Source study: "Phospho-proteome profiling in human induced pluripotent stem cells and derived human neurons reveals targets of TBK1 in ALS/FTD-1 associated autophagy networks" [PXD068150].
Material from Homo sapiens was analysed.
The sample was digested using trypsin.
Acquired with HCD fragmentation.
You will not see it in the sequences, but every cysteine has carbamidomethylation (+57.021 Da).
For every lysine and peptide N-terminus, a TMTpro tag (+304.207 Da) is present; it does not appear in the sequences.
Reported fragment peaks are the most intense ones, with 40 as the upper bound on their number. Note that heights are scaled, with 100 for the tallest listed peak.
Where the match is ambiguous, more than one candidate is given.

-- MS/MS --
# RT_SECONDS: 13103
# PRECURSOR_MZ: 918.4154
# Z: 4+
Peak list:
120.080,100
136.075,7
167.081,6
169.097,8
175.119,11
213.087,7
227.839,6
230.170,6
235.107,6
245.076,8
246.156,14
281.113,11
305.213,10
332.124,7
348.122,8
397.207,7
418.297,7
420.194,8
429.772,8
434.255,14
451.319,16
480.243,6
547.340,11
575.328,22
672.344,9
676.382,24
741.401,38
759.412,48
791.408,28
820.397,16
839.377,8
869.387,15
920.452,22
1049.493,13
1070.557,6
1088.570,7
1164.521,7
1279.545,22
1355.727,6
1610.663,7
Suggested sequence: ELEDEEDDFDS[+79.9663]FIAEM[+15.9949]PAVETVPSPFVGR
Probability correct: 70%
Lower-ranked matches: ELEDEEDDFDSFIAEM[+15.9949]PAVETVPS[+79.9663]PFVGR (25%)
Localization is not certain.
Taxon: Homo sapiens
Peak assignments under the best match:
- 120.080: imm. F
- 169.097: PA internal
- 175.119: y1
- 245.076: ED internal
- 305.213: tag ion
- 348.122: AEM[+15.9949] internal
- 397.207: PAVE internal
- 434.255: b1
- 547.340: b2
- 575.328: y5
- 676.382: b3
- 741.401: y7-H2O
- 759.412: y7
- 791.408: b4
- 920.452: b5
- 1049.493: b6
- 1070.557: y10-H2O
- 1088.570: y10
- 1164.521: b7
- 1279.545: b8
- 1355.727: y13
- 1610.663: b11-H3PO4